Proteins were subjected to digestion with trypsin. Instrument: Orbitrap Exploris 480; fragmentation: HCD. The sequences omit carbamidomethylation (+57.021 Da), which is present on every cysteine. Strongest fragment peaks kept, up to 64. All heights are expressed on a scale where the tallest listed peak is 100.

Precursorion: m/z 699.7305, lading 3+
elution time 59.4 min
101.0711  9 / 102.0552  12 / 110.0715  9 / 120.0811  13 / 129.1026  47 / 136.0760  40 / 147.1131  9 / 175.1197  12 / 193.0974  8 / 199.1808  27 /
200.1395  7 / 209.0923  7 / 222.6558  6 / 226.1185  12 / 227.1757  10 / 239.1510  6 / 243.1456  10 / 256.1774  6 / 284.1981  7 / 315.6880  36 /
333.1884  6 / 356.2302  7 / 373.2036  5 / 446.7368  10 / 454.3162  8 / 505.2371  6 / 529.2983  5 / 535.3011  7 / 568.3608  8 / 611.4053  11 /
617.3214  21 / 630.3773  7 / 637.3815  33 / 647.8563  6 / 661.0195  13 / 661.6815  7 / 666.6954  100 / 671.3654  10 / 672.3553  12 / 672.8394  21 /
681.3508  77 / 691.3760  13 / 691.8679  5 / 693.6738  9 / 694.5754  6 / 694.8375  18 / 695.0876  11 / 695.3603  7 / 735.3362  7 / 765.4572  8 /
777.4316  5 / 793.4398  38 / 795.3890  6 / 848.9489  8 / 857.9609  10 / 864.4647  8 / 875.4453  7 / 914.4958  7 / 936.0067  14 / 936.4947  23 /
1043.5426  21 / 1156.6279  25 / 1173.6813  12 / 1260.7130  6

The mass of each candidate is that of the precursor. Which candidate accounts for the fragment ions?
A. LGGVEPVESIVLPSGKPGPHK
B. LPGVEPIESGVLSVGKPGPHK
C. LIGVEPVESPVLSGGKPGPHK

C fits best. Ion matches (b and y): 2 for A, 2 for B and 11 for C.

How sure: high
Peak assignments:
ion	m/z
y1-H2O	129.1026
y16 2+	793.4398
a2	199.1808
y19 2+	936.0067
y12	1173.6813
imm. E	102.0552
b2	227.1757
int. GGK	243.1456
y17 2+	857.9609
y1	147.1131
imm. H	110.0715
y17-H2O 2+	848.9489
y9	864.4647
b3	284.1981
y5	535.3011
y13	1260.7130
y8	777.4316